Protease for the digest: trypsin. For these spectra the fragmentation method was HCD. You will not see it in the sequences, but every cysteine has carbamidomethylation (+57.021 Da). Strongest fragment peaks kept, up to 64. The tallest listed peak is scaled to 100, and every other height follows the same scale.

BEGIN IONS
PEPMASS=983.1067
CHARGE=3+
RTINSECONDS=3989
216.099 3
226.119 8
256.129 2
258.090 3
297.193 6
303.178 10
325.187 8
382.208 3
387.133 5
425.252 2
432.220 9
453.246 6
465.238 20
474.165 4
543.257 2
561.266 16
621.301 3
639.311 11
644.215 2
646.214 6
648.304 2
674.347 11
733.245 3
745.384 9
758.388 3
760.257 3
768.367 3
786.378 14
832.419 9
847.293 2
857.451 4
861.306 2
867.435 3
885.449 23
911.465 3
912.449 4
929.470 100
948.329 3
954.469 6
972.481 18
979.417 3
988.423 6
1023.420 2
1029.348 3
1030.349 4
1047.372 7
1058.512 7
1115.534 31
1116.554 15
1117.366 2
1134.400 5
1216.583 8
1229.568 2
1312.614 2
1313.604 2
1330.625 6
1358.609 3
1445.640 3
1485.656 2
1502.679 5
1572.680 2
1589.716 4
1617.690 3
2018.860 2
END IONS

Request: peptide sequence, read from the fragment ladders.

Converting the precursor at m/z 983.1067 (3+) to neutral mass gives 2946.298 Da.

Starting from water plus a proton (19.018), the y series reads from the C-terminus:
y2 303.178: +284.160 = a mass that would fit Q + R
y3 432.220: +129.042 = E
y4 561.266: +129.046 = E
y5 674.347: +113.081 = L/I
y6 745.384: +71.037 = A
y7 832.419: +87.035 = S
y8 929.470: +97.051 = P
y9 1058.512: +129.042 = E
y10 1115.534: +57.022 = G
y11 1216.583: +101.049 = T
y12 1330.625: +114.042 = N
y? 1589.716: +259.091 = a mass that would fit C(+57.02) + V, or M + Q
What is left from the last y ion to MH+: 1357.59 = a gap that this step does not resolve

b ladder (N-terminus first), start = proton (1.007):
b? 226.119: +225.112 = a mass that would fit P + Q
b? 325.187: +99.068 = V
b? 382.208: +57.021 = G
b? 453.246: +71.038 = A
b? 639.311: +186.065 = a mass that would fit W, or A + D, or E + G
b? 786.378: +147.067 = F
b? 885.449: +99.071 = V
b? 972.481: +87.032 = S
b? 1229.568: +257.087 = a mass that would fit C(+57.02) + P, or E + Q
b? 1358.609: +129.041 = E
b? 1445.640: +87.031 = S
b? 1617.690: +172.050 = a mass that would fit D + G
b? 2018.860: +401.170 = a gap that this step does not resolve

These singly charged ions give only part of the sequence: [225.112]VGA[186.065]FVS[257.087]ES[172.050]NTGEPSALEE[284.160]. I and L are not distinguished.

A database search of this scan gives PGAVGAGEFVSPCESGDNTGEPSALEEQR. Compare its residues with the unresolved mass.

225.112: PGA, 225.111 by calculation
186.065: GE, 186.064 by calculation
257.087: PC(cam), 257.083 by calculation
172.050: GD, 172.048 by calculation
284.160: QR, 284.160 by calculation
The whole peptide comes to 2946.294 Da, against 2946.298 measured.

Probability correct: 99%
Ions assigned:
303.178 → y2 +QR
432.220 → y3 +E
561.266 → y4 +E
674.347 → y5 +L
745.384 → y6 +A
832.419 → y7 +S
929.470 → y8 +P
465.238 → y8^2
1058.512 → y9 +E
1115.534 → y10 +G
1216.583 → y11 +T
1330.625 → y12 +N
1589.716 → y15 +SGD
988.423 → y18^2 +PCE
226.119 → b3 +PGA
325.187 → b4 +V
382.208 → b5 +G
453.246 → b6 +A
639.311 → b8 +GE
786.378 → b9 +F
885.449 → b10 +V
972.481 → b11 +S
1229.568 → b13 +PC
1358.609 → b14 +E
1445.640 → b15 +S
1617.690 → b17 +GD
2018.860 → b21
543.257 → y4-H2O
911.465 → y8-H2O
912.449 → y8-NH3
1312.614 → y12-H2O
1313.604 → y12-NH3
1485.656 → y14-NH3
1572.680 → y15-NH3
979.417 → y18-H2O^2
1023.420 → y19-NH3^2
621.301 → b8-H2O
768.367 → b9-H2O
867.435 → b10-H2O
954.469 → b11-H2O
297.193 → a4
425.252 → a6
758.388 → a9
857.451 → a10
216.099 → int(NT)
256.129 → int(PSA)
258.090 → int(PC)
387.133 → int(PCE)
474.165 → int(SPCE)
646.214 → int(PCESGD)